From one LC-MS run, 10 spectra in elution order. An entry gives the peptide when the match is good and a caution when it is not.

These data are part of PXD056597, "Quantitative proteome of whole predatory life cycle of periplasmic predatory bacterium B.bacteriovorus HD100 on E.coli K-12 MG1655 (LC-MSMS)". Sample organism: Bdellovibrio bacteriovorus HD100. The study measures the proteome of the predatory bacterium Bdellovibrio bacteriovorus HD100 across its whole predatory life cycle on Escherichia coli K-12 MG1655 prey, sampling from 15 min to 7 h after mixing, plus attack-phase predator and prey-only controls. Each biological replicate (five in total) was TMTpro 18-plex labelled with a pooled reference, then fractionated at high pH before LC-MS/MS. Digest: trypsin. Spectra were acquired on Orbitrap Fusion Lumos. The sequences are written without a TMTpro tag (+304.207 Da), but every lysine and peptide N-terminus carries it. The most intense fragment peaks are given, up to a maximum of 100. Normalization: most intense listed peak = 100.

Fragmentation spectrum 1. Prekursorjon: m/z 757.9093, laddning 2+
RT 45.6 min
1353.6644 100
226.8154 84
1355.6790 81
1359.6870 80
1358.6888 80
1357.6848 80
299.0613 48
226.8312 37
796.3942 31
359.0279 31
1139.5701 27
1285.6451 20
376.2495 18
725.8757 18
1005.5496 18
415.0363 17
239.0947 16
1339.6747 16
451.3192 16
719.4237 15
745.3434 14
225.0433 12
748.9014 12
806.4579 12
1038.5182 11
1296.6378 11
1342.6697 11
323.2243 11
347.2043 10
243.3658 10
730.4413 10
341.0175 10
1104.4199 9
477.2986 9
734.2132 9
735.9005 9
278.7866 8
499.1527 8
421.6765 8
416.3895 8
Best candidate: ATLESAQYTAR 90%
Identified fragments: 347.20 = y3, 796.39 = y7, 1038.52 = y9, 1139.57 = y10, 376.25 = b1, 477.30 = b2, 719.42 = b4, 806.46 = b5, 1005.55 = b7, 748.90 = precursor-H2O(2+)

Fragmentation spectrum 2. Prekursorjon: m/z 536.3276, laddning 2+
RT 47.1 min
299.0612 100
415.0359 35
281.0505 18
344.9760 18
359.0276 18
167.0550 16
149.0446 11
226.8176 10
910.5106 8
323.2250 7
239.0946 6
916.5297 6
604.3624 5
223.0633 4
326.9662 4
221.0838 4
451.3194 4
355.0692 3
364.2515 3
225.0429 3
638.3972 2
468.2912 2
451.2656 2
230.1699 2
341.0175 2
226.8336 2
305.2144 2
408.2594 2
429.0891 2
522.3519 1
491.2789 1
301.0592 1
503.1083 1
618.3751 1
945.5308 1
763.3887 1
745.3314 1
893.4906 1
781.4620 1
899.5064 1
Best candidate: EGLPPVR 35%; or something unlisted 65%
Identified fragments: 468.29 = y4, 638.40 = y6, 491.28 = b2, 604.36 = b3, 451.27 = y4-NH3, 305.21 = intact tag

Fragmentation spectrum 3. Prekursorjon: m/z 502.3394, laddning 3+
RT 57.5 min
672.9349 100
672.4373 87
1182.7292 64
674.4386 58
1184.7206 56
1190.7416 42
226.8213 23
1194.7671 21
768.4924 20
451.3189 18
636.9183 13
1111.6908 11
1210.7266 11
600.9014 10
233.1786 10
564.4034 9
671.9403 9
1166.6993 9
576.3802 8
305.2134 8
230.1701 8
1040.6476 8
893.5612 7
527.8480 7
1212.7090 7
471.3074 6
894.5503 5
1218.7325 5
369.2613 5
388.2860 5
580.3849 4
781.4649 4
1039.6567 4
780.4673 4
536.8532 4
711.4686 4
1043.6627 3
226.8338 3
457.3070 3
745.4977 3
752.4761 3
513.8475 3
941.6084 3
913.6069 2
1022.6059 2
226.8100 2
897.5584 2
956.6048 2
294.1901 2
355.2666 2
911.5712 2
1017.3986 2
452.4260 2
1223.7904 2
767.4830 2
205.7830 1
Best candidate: no confident match

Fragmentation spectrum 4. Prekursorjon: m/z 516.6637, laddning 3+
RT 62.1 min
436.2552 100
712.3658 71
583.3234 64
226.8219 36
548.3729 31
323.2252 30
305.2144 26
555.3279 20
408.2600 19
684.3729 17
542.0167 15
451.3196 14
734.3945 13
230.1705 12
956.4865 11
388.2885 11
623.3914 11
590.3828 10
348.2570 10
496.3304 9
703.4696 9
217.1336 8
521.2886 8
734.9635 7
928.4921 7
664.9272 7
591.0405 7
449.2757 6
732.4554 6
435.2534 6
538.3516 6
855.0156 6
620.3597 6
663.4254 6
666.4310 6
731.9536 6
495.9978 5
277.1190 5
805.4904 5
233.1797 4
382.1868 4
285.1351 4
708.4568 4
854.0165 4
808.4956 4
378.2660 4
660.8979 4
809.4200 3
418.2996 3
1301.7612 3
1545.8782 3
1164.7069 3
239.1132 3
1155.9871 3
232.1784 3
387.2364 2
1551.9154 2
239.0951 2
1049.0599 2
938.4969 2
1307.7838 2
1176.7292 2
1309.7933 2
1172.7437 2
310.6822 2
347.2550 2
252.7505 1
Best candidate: ITALHGLSK 90%
Identified fragments: 451.32 = y1, 538.35 = y2, 708.46 = y4, 418.30 = b1, 590.38 = b3, 703.47 = b4, 449.28 = b6(2+), 305.21 = intact tag

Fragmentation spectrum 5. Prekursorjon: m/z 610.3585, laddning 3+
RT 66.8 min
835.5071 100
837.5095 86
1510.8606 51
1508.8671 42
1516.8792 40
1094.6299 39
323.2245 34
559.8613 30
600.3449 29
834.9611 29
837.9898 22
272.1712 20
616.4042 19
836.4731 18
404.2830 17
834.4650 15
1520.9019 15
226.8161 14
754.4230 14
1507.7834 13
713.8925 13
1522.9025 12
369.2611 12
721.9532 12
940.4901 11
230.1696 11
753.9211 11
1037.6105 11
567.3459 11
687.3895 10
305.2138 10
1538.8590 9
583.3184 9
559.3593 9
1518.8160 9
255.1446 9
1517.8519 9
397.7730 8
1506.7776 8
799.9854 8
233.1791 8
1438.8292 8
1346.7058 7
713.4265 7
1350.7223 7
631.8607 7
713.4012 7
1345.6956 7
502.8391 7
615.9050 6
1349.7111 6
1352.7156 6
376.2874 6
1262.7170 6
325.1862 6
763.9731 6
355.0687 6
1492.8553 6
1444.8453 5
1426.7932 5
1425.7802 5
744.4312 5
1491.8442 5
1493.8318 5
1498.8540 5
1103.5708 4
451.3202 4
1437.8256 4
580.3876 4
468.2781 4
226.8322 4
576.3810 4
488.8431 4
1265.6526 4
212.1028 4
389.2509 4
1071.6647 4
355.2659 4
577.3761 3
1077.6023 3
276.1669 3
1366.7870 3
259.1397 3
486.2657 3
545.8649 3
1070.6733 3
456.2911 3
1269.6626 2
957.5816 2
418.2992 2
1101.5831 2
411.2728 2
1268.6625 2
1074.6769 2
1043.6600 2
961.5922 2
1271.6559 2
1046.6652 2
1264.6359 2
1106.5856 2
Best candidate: no peptide assigned
Several fragments fit a peptide of similar m/z: KGPLNLPNLTR, 3+, precursor 611.05. Ions: 276.17 = y2, 389.25 = y3, 600.34 = y5, 713.43 = y6, 1037.61 = y9, 1094.63 = y10

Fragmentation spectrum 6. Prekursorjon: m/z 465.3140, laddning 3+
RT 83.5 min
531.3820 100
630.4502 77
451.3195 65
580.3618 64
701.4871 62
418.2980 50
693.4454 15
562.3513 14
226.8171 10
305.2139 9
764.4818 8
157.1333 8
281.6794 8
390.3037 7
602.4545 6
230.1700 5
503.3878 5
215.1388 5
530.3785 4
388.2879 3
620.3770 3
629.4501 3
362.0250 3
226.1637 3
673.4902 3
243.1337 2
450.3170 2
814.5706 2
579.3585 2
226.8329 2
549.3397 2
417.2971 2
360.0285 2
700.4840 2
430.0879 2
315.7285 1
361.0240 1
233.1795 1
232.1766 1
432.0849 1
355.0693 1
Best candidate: LLVALEK 90%
Identified fragments: 451.32 = y1, 226.16 = y1(2+), 580.36 = y2, 693.45 = y3, 764.48 = y4, 418.30 = b1, 531.38 = b2, 630.45 = b3, 701.49 = b4, 814.57 = b5, 562.35 = y2-H2O, 281.68 = y2-H2O(2+), 390.30 = a1, 503.39 = a2, 602.45 = a3, 673.49 = a4, 215.14 = int LE-CO, 243.13 = int LE, 305.21 = intact tag

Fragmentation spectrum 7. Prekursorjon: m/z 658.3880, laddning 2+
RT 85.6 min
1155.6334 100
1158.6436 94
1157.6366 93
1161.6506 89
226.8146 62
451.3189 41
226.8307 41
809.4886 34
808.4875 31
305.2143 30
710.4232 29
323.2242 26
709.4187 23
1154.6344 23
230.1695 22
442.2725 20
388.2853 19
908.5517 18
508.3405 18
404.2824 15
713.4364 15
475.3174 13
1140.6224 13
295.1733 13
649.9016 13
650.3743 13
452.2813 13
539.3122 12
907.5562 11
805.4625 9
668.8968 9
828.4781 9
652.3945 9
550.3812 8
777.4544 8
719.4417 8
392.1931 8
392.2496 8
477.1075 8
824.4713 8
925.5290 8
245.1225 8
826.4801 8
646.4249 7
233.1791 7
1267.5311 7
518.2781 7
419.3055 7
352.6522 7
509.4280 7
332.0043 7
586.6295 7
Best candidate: SFLGVVFSR 80%; or something unlisted 20%
Identified fragments: 777.45 = y7, 392.25 = b1, 539.31 = b2, 652.39 = b3, 709.42 = b4, 808.49 = b5, 907.56 = b6, 245.12 = y2-NH3, 392.19 = y3-NH3, 295.17 = y5-H2O(2+), 305.21 = intact tag

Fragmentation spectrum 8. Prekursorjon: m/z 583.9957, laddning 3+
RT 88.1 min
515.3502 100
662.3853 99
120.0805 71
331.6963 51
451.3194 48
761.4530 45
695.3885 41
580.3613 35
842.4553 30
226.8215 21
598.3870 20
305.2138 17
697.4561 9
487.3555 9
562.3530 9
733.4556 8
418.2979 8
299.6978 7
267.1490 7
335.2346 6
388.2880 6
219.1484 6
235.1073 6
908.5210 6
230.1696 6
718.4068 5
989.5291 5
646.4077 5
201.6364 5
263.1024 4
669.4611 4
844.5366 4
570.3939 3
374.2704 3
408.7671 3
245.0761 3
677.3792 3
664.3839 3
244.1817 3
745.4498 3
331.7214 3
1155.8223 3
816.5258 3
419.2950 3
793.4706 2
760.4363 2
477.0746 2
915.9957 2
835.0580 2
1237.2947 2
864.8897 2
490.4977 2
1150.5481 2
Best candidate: unknown

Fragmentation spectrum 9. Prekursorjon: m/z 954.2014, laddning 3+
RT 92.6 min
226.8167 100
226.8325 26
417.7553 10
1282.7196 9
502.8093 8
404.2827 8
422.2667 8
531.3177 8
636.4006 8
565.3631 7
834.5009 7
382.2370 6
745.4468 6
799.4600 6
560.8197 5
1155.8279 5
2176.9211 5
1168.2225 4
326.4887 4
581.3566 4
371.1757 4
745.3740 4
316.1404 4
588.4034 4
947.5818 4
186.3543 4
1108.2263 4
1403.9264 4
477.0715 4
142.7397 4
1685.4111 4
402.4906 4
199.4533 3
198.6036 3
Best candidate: VPVYAIGGVEFAAPMAALYANK 90%
Identified fragments: 565.36 = y2, 636.40 = y3, 799.46 = y4, 1282.72 = y9, 404.28 = b1, 834.50 = b5, 947.58 = b6, 745.45 = b4-H2O

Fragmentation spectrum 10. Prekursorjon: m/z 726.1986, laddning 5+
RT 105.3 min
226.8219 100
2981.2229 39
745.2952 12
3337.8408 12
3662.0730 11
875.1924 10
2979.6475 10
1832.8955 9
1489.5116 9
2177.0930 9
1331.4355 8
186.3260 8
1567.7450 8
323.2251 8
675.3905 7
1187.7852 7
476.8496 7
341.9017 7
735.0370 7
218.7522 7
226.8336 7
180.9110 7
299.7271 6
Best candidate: no reliable match